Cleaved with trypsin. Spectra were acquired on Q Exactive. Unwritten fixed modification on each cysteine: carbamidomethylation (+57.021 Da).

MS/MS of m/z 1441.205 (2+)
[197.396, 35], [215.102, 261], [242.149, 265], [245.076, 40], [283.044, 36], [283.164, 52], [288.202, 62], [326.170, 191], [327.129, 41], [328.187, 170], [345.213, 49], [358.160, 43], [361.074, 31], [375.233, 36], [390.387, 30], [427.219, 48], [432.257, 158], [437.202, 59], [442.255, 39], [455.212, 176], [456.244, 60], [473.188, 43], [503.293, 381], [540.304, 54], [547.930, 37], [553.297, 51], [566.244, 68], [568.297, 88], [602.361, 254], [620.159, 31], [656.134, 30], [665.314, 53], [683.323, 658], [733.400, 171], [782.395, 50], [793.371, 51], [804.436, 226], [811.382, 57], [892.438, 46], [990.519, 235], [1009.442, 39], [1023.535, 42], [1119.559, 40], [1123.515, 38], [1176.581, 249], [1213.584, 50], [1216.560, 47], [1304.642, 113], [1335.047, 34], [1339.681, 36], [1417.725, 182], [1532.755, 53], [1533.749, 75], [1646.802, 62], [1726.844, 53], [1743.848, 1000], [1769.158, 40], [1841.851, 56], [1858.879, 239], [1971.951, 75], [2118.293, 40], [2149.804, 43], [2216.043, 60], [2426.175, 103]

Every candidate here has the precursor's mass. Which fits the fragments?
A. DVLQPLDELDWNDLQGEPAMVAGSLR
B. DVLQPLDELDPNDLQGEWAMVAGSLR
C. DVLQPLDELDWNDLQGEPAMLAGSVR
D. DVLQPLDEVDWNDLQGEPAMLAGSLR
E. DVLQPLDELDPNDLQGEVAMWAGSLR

The answer is B.

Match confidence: 0.99
Explained peaks: 1743.848 is y16+, 683.323 is internal PLDELD, 503.293 is y5+, 242.149 is internal LQ, 215.102 is b2+, 602.361 is y6+, 1176.581 is y11+, 1858.879 is y17+, 990.519 is y9+, 804.436 is y8+, 326.170 is internal PLD, 1417.725 is y13+, 455.212 is internal PLDE, 733.400 is y7+, 328.187 is b3+, 432.257 is y4+, 1304.642 is y12+, 2426.175 is y22+, 568.297 is internal PLDEL, 1971.951 is y18+, 1533.749 is y14+ 13C, 1646.802 is y15+, 288.202 is y2+, 456.244 is b4+, 2216.043 is y20+, 1841.851 is y17-NH3+, 1532.755 is y14+, 553.297 is b5+, 1213.584 is y22++, 892.438 is b8-H2O+, 473.188 is internal DELD, 358.160 is internal LDE, 1023.535 is b9+, 327.129 is internal DPN, 245.076 is internal DE, 1119.559 is y10+, 375.233 is y3+